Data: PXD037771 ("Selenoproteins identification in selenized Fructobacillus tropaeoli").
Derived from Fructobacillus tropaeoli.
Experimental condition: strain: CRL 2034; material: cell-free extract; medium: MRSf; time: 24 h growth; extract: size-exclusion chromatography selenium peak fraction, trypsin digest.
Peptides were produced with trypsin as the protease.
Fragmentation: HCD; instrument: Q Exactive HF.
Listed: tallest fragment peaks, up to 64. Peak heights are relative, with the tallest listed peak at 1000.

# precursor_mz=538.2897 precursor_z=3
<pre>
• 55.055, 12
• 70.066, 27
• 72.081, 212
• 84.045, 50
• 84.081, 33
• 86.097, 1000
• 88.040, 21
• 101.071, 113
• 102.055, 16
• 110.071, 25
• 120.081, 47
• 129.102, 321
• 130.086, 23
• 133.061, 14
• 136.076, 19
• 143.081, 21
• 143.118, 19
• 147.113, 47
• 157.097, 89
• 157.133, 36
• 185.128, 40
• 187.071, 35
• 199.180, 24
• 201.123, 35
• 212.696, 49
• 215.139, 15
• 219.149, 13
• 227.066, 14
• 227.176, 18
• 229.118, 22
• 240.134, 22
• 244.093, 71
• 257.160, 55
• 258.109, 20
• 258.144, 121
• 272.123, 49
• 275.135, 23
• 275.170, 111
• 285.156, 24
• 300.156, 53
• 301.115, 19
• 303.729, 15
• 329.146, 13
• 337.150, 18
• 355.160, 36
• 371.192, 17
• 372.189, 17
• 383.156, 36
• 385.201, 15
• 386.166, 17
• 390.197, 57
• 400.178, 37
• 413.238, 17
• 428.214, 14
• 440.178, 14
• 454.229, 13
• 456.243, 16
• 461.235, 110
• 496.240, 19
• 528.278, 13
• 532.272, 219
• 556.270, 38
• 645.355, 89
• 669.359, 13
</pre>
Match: GVQDGVLADLLAADQK (almost certain, 99%)
Mods: none
Chemical formula: C69H117N19O25
Explained intensity: 88%
Bonds covered: 11 of 15
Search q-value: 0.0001
Source protein: Serine--tRNA ligase (serS, A0A3F3H1T6)
Position in protein: 22-37
Neutral mass: 1611.847 Da
Marked peaks:
72.081: imm. V
84.045: imm. Q-NH3
84.081: imm. K-NH3
86.097: imm. L/I
88.040: imm. D
101.071: imm. Q
129.102: a2
130.086: y1-NH3
143.081: int(AA)
147.113: y1
157.097: b2
157.133: int(LA-CO)
185.128: int(LA)
187.071: int(AD)
199.180: int(LL-CO)
201.123: int(DL-CO)
227.176: int(LL)
229.118: int(DL)
244.093: int(QD)
257.160: a3
258.109: int(AAD)
258.144: y2-NH3
272.123: int(DGV)
275.170: y2
285.156: b3
300.156: int(LAD)
301.115: int(QDG)
371.192: int(LAAD)
372.189: y3-H2O
383.156: b4-NH3
386.166: int(AADQ)
390.197: y3
400.178: b4
413.238: int(LADL)
440.178: b5-NH3
461.235: y4
528.278: a6
532.272: y5
556.270: b6
645.355: y6
669.359: b7